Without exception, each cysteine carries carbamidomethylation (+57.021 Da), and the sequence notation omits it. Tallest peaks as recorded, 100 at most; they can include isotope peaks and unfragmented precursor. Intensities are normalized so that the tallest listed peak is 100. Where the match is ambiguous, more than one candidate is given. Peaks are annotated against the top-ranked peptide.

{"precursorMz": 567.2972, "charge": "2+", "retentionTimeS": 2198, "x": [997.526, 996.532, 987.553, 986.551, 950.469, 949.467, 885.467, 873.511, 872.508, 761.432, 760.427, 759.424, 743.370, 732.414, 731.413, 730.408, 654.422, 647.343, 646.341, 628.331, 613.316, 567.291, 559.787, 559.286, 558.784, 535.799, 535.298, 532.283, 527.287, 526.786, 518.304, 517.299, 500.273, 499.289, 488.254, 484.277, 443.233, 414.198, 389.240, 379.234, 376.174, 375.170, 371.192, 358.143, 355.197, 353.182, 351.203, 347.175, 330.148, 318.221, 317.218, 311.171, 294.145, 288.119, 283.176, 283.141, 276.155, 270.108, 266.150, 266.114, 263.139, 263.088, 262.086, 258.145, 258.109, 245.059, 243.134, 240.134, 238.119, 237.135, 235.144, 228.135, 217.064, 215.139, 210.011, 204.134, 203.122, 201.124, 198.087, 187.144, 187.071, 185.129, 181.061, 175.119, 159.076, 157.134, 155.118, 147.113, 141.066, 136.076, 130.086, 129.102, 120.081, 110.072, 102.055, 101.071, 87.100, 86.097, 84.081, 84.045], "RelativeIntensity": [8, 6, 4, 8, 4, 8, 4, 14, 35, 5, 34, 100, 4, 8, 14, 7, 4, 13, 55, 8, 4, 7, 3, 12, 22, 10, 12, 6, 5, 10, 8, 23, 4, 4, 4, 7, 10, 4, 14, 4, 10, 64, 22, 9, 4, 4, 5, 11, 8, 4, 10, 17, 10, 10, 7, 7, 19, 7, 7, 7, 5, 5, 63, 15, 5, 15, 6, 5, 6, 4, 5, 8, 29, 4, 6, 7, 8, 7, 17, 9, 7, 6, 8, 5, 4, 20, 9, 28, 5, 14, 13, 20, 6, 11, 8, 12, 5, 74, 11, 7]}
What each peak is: y6 = 759.424; immonium L/I = 86.097; b3 = 375.170; b2 = 262.086; y5 = 646.341; y7 = 872.508; y6 isotope = 760.427; y1 = 147.113; y4 = 517.299; IEQ internal = 371.192; precursor-NH3++ = 558.784; y1-H2O = 129.102; y2 = 276.155; b3-CH4SO = 311.171; b2-CH4SO = 198.087; b2-NH3 = 245.059; y2-H2O = 258.145; y3 = 389.240; y7 isotope = 873.511; y1-NH3 = 130.086; y5 isotope = 647.343; immonium Q = 101.071; precursor-CH4SO++ = 535.298; precursor-NH3++ isotope = 559.286; a3 = 347.175; immonium K-NH3 = 84.081; b3 isotope = 376.174; precursor-CH4SO++ isotope = 535.799; b3-NH3 = 358.143; y4 isotope = 518.304; y8 = 986.551; immonium E = 102.055; y5-H2O = 628.331; NI internal = 228.135; IIEQ internal = 484.277; immonium E-H2O = 84.045; IE internal = 243.134; b2 isotope = 263.088; EQ internal = 258.109; y6 2nd isotope = 761.432; immonium L/I isotope = 87.100; y4-H2O = 499.289; y4-NH3 = 500.273; IE-CO internal = 215.139; IEQ-H2O internal = 353.182; b4 = 488.254; y8 isotope = 987.553; precursor-NH3++ 2nd isotope = 559.787
Putative peptide: M[+15.9949]NIIEQIEK 99%
Mods: oxidation on M1; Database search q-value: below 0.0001; From protein: Large ribosomal subunit protein bL19 (rplS, Q0KD78); Residues: 1-9; Order not fixed by the main ion series: none

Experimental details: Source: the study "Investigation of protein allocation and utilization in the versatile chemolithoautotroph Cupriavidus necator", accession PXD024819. The material is from Cupriavidus necator H16. Recorded for this sample: strain: H16 (DSM 428); genome: GCA_000009285.2; material: whole cells; setting: chemostat steady state; medium: minimal medium, ammonium limitation (fructose carbon source); dilution rate: 0.20 per hour. Proteolysis: trypsin. Fragmentation by HCD; spectra measured on Q Exactive HF.